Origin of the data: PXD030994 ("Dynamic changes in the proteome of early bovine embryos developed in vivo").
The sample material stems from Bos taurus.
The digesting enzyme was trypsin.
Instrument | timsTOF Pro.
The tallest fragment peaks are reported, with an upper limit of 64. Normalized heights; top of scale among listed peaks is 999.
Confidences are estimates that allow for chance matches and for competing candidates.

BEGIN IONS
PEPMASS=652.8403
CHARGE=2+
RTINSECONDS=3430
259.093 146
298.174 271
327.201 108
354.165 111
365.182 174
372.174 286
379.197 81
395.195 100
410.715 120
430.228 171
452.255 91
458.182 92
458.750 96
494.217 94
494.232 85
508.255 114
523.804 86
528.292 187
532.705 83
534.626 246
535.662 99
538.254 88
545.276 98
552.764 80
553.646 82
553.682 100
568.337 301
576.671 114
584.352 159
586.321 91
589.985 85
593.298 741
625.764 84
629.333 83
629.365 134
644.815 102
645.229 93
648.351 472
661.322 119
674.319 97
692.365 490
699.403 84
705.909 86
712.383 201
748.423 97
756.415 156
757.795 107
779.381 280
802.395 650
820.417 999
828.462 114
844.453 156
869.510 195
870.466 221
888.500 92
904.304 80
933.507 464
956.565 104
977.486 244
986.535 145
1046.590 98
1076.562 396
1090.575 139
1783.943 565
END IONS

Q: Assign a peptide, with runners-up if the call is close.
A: EELLQVVEAM(ox)K
Estimated confidence: 0.99

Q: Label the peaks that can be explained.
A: 820.417 y7, 593.298 y5, 692.365 y6, 933.507 y8, 372.174 b3, 712.383 b6, 869.510 y8-CH4SO, 365.182 y3, 430.228 y4-CH4SO, 259.093 b2, 410.715 y7++, 354.165 b3-H2O, 327.201 internal-QVV, 1046.590 y9, 458.750 y8-NH3++, 523.804 y9++, 494.232 y4

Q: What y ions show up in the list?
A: y3, y4, y5, y6, y7, y8 and y9.